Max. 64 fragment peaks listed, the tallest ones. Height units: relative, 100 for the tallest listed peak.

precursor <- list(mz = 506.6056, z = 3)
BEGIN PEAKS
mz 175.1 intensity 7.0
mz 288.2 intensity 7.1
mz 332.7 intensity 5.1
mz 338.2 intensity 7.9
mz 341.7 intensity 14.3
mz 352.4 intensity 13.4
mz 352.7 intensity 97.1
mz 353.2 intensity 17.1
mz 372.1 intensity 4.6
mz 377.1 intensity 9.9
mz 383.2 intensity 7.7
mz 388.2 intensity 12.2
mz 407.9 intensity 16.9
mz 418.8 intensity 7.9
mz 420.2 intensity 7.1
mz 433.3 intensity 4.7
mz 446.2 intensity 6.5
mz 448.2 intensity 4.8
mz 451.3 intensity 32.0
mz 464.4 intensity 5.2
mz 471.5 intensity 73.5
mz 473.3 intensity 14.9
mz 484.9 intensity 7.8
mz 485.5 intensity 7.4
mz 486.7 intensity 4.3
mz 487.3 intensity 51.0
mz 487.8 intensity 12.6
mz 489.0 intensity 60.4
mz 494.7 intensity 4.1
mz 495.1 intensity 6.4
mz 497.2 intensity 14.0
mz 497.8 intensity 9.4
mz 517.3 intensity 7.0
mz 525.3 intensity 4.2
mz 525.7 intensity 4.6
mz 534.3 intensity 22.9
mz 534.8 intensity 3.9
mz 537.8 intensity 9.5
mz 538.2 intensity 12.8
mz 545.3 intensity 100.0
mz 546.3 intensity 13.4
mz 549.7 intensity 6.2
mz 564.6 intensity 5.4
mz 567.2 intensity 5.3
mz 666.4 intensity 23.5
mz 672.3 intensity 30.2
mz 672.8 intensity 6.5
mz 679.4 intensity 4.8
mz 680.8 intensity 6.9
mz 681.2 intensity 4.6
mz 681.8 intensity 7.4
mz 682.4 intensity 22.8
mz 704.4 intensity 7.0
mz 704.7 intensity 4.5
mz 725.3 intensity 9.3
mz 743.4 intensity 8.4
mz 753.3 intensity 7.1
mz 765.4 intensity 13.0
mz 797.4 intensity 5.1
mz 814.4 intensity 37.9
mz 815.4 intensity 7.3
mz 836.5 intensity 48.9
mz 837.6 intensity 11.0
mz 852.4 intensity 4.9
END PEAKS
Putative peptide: (tmtpro)-DFVVAHPSADR (99%)
PTMs: a TMTpro tag on the N-terminus | Calculated monoisotopic mass: 1516.7959 Da | Error: -0.6 ppm | Intensity explained: 37% | Order taken from the database: F2-V3, S8-D10
Matched peaks: {"y1": 175.1, "y6^2+": 341.7, "y7^2+": 377.1, "b1": 420.2, "y4": 448.2, "b6^2+": 487.3, "y5": 545.3, "y5 isotope": 546.3, "y10^2+": 549.7, "b3": 666.4, "b10^2+": 672.3, "y6": 682.4, "y7": 753.3, "b4": 765.4, "b5": 836.5, "b5 isotope": 837.6, "y8": 852.4}

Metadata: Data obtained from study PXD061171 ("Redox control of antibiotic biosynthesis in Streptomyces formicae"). Sampled organism(s): Streptomyces formicae. Sample conditions: material: whole-cell biomass; medium: SFM agar; time: 5 days growth. Digest: trypsin. Acquisition details: instrument Orbitrap Eclipse, fragmentation CID. Low-resolution MS/MS; allow 0.5 m/z on fragment masses.